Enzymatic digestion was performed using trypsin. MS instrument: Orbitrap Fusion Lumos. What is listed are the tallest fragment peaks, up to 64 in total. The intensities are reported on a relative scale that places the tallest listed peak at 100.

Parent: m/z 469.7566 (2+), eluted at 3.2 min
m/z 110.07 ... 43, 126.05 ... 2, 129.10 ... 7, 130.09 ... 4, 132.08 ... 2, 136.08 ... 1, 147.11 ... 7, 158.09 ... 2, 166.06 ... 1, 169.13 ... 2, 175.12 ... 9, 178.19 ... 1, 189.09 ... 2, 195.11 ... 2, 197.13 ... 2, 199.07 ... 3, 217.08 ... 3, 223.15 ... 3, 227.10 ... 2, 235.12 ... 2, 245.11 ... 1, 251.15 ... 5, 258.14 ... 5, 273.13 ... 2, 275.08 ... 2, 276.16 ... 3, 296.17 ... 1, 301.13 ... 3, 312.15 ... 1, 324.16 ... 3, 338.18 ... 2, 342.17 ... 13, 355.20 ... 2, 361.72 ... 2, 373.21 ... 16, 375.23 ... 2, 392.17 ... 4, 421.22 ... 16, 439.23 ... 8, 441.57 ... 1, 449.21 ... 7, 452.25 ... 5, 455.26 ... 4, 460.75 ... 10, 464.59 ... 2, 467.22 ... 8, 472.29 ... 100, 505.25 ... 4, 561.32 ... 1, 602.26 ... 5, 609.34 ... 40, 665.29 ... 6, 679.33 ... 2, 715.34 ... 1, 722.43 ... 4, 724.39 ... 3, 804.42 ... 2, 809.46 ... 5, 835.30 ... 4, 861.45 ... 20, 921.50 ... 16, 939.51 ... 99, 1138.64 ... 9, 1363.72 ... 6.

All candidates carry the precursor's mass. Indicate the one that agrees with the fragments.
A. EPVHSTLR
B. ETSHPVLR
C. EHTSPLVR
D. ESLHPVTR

It is D, ESLHPVTR.

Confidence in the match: almost certain, 99%
Fragment assignments:
- imm H, 110.07
- y1-17, 158.09
- internal-PV-28, 169.13
- y1, 175.12
- a2, 189.09
- internal-PV, 197.13
- b2-18, 199.07
- b2, 217.08
- internal-LH-28, 223.15
- internal-HP, 235.12
- internal-LH, 251.15
- y2, 276.16
- y5-18^2, 296.17
- b3-18, 312.15
- internal-SLH, 338.18
- y6^2, 361.72
- y3, 375.23
- a4, 439.23
- b4-18, 449.21
- y4-17, 455.26
- prec-18^2, 460.75
- b4, 467.22
- y4, 472.29
- y5, 609.34
- y6, 722.43
- y7, 809.46